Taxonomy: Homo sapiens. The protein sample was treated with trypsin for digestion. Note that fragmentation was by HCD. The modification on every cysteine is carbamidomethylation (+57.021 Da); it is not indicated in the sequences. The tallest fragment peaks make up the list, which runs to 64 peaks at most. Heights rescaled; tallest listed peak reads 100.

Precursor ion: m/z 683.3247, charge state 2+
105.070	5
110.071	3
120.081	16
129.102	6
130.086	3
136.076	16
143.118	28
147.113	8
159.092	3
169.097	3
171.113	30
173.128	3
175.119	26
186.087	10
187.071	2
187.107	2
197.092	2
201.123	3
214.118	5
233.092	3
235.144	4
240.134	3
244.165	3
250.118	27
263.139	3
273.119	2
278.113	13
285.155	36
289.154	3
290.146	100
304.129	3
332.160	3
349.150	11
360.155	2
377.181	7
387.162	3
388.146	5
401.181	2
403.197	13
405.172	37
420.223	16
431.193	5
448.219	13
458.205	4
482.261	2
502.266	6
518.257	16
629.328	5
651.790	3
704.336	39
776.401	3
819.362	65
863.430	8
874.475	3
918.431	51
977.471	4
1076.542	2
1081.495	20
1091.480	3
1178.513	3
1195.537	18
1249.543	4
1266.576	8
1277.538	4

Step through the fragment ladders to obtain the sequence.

Since the precursor at m/z 683.3247 has charge 2+, its neutral mass is 1364.635 Da.

y ions read from the C-terminal end; the starting point is water plus a proton (19.018):
y1 175.119: +156.101 = R
y2 290.146: +115.027 = D
y3 405.172: +115.026 = a gap consistent with D
y4 518.257: +113.085 = L/I
y5 704.336: +186.079 = W
y6 819.362: +115.026 = D
y7 918.431: +99.069 = V
y8 1081.495: +163.064 = Y
y9 1195.537: +114.042 = N
y10 1266.576: +71.039 = A
The last y ion falls 99.07 short of MH+, which corresponds to V

b ions, from the N-terminus, starting at a proton (1.007):
b2 171.113: +170.106 = a gap consistent with A + V, or G + L/I
b3 285.155: +114.042 = N
b4 448.219: +163.064 = Y

From these steps alone: VANYVDWL<115.026>DR. Read L as L or I.

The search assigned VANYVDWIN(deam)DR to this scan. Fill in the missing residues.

115.026: N(deam), 115.027 by calculation
Calculated mass 1364.636 Da; observed 1364.635 Da.

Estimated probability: 0.99
Interpreted peaks: y_2 (290.146), y_6 (819.362), y_7 (918.431), y_5 (704.336), y_3 (405.172), b_3 (285.155), b_2 (171.113), a_2 (143.118), int. NY-28 (250.118), y_1 (175.119), y_8 (1081.495), y_9 (1195.537), a_4 (420.223), Imm-Y (136.076), y_4 (518.257), int. NY (278.113), b_4 (448.219), int. ANY (349.150), int. AN (186.087), y_10 (1266.576), int. NYV (377.181), b_4-17 (431.193), y_3-17 (388.146), int. YV-28 (235.144), y_10-17 (1249.543), y_9-17 (1178.513), y_3-18 (387.162), Imm-W (159.092), int. YV (263.139), y_6-18^2 (401.181), y_2-17 (273.119)